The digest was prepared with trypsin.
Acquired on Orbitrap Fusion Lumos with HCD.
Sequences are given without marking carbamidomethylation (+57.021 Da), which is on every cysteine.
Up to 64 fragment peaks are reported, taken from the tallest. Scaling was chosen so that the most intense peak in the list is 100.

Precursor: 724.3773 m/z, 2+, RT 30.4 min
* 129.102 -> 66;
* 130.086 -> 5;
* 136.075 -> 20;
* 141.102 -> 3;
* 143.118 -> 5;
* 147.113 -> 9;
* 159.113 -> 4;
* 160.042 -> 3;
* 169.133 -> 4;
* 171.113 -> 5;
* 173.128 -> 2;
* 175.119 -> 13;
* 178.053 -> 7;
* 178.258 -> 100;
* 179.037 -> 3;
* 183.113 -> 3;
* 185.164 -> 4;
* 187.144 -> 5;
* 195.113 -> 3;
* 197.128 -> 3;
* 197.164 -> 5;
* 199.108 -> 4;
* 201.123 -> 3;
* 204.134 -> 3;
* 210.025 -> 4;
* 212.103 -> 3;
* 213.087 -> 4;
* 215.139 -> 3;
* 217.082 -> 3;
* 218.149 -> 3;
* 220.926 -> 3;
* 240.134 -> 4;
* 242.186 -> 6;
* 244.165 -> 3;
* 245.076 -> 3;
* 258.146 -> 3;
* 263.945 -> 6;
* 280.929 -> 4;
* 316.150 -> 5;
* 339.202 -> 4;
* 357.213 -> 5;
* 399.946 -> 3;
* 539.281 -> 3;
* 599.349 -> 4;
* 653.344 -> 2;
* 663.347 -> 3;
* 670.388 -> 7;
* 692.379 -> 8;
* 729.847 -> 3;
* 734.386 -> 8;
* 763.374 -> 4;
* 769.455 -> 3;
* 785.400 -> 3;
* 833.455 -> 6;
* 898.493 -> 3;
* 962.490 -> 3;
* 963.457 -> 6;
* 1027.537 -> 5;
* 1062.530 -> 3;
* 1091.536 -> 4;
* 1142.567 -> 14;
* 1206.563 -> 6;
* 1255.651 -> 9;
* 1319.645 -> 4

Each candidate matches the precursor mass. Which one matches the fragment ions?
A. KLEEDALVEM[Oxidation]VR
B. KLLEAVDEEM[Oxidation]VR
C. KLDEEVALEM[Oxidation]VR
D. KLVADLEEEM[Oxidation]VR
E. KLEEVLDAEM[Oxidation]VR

C, peptide KLDEEVALEM[Oxidation]VR. b and y ions matched in the spectrum: 7 for A, 7 for B, 13 for C, 7 for D and 7 for E.

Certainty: 99%
Marked peaks:
1142.567 → y10-CH4SO
175.119 → y1
1255.651 → y11-CH4SO
734.386 → y6
692.379 → precursor-CH4SO(2+)
670.388 → y6-CH4SO
833.455 → y7
242.186 → b2
1206.563 → y10
1027.537 → b9
357.213 → b3
1319.645 → y11
599.349 → y5-CH4SO
339.202 → b3-H2O
1091.536 → y9
769.455 → y7-CH4SO
898.493 → b8
962.490 → y8
785.400 → b7
663.347 → y5